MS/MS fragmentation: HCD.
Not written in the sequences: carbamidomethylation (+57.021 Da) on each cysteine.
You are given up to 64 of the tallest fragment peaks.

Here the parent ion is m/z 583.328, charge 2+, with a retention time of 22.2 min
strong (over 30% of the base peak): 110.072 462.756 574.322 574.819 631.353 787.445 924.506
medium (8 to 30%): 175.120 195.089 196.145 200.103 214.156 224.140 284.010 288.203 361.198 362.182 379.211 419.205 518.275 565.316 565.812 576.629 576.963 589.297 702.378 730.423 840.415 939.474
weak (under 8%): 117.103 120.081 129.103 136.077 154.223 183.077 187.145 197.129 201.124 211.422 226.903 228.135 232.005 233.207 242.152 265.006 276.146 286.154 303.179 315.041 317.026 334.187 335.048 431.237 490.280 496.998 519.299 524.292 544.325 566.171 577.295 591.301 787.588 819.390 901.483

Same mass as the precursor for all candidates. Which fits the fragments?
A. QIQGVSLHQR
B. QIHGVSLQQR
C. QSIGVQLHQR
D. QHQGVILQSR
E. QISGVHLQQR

B, i.e. QIHGVSLQQR. Matched b and y ions per candidate: 6 for A, 12 for B, 3 for C, 2 for D and 8 for E.

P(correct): 0.99
Fragment annotation: 110.072 (immonium H), 175.120 (y1), 195.089 (internal-HG), 201.124 (internal-SL), 214.156 (a2), 224.140 (b2-H2O), 242.152 (b2), 286.154 (y2-NH3), 303.179 (y2), 361.198 (b3-H2O), 362.182 (b3-NH3), 379.211 (b3), 419.205 (b4-NH3), 431.237 (y3), 462.756 (y8²⁺), 518.275 (b5-NH3), 519.299 (y9²⁺), 544.325 (y4), 574.322 (prec-H2O²⁺), 574.819 (prec-NH3²⁺), 631.353 (y5), 730.423 (y6), 787.445 (y7), 924.506 (y8)